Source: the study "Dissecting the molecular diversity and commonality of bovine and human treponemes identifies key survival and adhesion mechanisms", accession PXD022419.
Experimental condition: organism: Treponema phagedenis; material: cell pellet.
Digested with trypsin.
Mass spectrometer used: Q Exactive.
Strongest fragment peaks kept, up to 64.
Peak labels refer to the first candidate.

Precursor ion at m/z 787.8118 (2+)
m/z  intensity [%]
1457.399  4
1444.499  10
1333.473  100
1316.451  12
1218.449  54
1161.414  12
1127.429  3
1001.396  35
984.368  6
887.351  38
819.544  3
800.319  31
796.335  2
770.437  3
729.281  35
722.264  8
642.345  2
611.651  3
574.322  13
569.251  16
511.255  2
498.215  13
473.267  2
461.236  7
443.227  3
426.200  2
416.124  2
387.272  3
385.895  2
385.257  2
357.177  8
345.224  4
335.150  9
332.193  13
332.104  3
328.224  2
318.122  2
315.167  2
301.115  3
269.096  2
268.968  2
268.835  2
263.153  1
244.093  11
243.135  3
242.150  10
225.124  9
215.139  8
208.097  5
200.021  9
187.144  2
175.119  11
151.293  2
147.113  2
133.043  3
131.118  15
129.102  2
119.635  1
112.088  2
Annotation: y1 +R at 175.119, y2 +C(+57.02) at 335.150, y3 +Y at 498.215, y4 +A at 569.251, y5 +C(+57.02) at 729.281, y6 +A at 800.319, y7 +S at 887.351, y8 +N at 1001.396, y10 +GC(+57.02) at 1218.449, y11 +D at 1333.473, b2 +IQ at 242.150, b3 +D at 357.177, y2-NH3 at 318.122, y8-NH3 at 984.368, y11-NH3 at 1316.451, y12-NH3 at 1444.499, y12-H2O^2 at 722.264, b2-NH3 at 225.124, internal QD at 244.093, internal QDG at 301.115, internal GC(+57.02)N at 332.104, R-NH3 immonium at 112.088, C(cam) immonium at 133.043
Hits:
1) IQDGC(+57.02)NSAC(+57.02)AYC(+57.02)R (prob. 0.99)
Molecular formula: C60H95N21O23S3
Theoretical neutral mass: 1573.6072 Da
Precursor mass error: +1.2 ppm
Explained intensity: 74%
Bond coverage: 10 of 12
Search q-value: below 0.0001
Stretches of unproven order: I1-Q2, G4-C5